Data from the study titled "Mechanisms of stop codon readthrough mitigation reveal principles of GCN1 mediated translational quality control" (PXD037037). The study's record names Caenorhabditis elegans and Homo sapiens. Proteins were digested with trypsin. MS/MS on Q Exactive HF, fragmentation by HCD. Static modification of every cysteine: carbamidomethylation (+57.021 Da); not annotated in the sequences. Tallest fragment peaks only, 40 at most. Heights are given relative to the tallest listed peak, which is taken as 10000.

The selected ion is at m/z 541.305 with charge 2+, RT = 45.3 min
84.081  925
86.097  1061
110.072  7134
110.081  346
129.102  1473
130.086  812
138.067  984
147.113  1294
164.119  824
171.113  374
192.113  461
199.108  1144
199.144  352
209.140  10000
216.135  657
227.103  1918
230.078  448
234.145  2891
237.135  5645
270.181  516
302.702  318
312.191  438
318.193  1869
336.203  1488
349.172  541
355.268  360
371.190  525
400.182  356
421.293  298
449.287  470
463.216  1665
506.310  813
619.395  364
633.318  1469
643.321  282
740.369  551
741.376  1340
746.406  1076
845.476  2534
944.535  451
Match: HVVLGINDSK (0.99)
PTMs: none | Share of listed intensity explained: 83% | Bonds covered: 9 of 9 | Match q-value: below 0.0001 | From protein: Nucleolar protein 56 (nol-56, Q21276) | Order taken from the database: none
Peak annotations: 147.113 [y1] | 234.145 [y2] | 349.172 [y3] | 463.216 [y4] | 633.318 [y6] | 746.406 [y7] | 845.476 [y8] | 944.535 [y9] | 237.135 [b2] | 336.203 [b3] | 449.287 [b4] | 506.310 [b5] | 619.395 [b6] | 129.102 [y1-H2O] | 130.086 [y1-NH3] | 216.135 [y2-H2O] | 318.193 [b3-H2O] | 209.140 [a2] | 421.293 [a4] | 171.113 [int. LG] | 199.144 [int. VV] | 230.078 [int. ND] | 270.181 [int. VLG] | 400.182 [int. GIND] | 84.081 [imm K-NH3] | 86.097 [imm L/I] | 110.072 [imm H]